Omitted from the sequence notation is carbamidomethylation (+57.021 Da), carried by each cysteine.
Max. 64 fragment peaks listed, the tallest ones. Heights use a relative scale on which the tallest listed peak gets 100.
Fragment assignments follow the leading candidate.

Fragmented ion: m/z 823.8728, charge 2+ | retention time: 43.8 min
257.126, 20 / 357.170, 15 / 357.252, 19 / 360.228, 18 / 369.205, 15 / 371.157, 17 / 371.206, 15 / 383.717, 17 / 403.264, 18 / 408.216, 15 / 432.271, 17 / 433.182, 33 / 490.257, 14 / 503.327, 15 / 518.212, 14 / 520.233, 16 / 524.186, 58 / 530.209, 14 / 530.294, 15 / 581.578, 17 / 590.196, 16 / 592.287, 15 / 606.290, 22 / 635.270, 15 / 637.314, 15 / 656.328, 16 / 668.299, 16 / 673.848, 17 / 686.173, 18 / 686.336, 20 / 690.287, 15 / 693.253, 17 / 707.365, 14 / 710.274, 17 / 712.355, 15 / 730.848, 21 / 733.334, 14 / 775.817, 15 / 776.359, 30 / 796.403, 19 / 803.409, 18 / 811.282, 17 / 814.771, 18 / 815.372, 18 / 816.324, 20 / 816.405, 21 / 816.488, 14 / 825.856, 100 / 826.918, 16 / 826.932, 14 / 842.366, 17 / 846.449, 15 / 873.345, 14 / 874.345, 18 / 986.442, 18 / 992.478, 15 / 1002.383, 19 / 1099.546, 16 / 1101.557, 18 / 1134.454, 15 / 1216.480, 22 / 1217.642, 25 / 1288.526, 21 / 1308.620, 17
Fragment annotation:
524.186	y4
1216.480	y10
1002.383	y8
360.228	b3
693.253	y6-NH3
710.274	y6
873.345	y7
Matches:
#1 LFVAVDEYSVGCCK (prob. 85%)
PTMs: only the fixed ones
Chemical formula: C72H111N17O23S2
Theoretical neutral mass: 1645.7480 Da
Error: -10.3 ppm
Backbone bonds with an ion: 6 of 13
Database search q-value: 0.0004

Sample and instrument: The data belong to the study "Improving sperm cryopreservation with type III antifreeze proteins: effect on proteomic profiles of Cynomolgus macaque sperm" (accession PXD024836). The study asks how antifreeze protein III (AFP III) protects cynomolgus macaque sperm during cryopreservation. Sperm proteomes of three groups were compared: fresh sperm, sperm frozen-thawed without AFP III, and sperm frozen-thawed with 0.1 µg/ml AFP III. Recorded for this sample: organism: Macaca fascicularis; material: sperm. For digestion, trypsin was used. Recorded on timsTOF Pro.